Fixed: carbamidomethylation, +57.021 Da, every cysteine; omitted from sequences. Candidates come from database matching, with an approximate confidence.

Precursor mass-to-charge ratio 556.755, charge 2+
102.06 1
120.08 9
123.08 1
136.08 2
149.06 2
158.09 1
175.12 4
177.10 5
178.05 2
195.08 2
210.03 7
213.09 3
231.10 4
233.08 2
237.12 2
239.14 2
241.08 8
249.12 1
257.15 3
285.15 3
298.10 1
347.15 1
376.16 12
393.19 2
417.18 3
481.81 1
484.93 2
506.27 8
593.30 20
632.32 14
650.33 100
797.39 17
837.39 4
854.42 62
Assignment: EEGFGSLW[Dioxidation]R
Chance of being right: 0.90
Formula: C49H69N13O17; Cleavages seen: 7 of 8; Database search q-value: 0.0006; From protein: ADP,ATP carrier protein (ABT, P27080); Taxon: Chlamydomonas reinhardtii; Neutral mass: 1111.495 Da
Labelled peaks: 102.06 -> a1, 120.08 -> imm F, 158.09 -> y1-17, 175.12 -> y1, 231.10 -> a2, 241.08 -> b2-18, 298.10 -> b3-18, 376.16 -> y2-17, 393.19 -> y2, 506.27 -> y3, 593.30 -> y4, 632.32 -> y5-18, 650.33 -> y5, 797.39 -> y6, 837.39 -> y7-17, 854.42 -> y7

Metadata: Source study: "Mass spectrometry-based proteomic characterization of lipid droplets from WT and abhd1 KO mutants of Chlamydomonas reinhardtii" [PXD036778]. The sample was obtained from Chlamydomonas reinhardtii. Lipid droplets were isolated from nitrogen-starved Chlamydomonas reinhardtii wild type and two abhd1 insertional knockout mutants. Label-free proteomics compares the LD protein composition between the mutants and wild type, with three replicates each. Recorded for this sample: material: isolated lipid droplets; treatment: nitrogen starvation; genotype: abhd1-2 knockout. The proteins had been digested by trypsin. The data come from Q Exactive HF.